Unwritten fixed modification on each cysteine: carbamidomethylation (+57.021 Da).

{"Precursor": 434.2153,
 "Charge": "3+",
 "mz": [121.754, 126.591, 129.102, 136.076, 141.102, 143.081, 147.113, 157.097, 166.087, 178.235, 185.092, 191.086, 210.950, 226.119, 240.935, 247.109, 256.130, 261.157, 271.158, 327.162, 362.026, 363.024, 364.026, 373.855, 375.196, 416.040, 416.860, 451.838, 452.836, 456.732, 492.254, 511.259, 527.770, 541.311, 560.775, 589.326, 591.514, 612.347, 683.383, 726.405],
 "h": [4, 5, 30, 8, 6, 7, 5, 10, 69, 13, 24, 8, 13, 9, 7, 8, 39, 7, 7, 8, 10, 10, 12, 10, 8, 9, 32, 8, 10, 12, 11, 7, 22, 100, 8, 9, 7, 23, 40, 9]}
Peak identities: 147.11 [y1 +K], 261.16 [y2 +N], 375.20 [y3 +N], 589.33 [y5 +TI], 456.73 [y8^2 +GEH], 492.25 [y9^2 +A], 527.77 [y10^2 +A], 247.11 [b2 +VM[Oxidation]], 129.10 [y1-H2O]
Assignment: VM[Oxidation]AAGEHTINNK
Posterior probability: 90%
Modifications: oxidation on M2
Calculated mass: 1299.6241 Da
Mass error: -0.0 ppm
Bonds covered: 7 of 11

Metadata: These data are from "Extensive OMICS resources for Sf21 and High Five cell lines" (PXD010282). The study's record names Spodoptera frugiperda and Trichoplusia ni. The sample: strain: High Five; material: cells; extract: tryptic peptides, high pH reversed-phase prefractionated; method: MaxQuant Andromeda peak list, HCD FTMS. Protein cleavage by trypsin. The software merged each recognised isotope cluster into one peak at charge 1.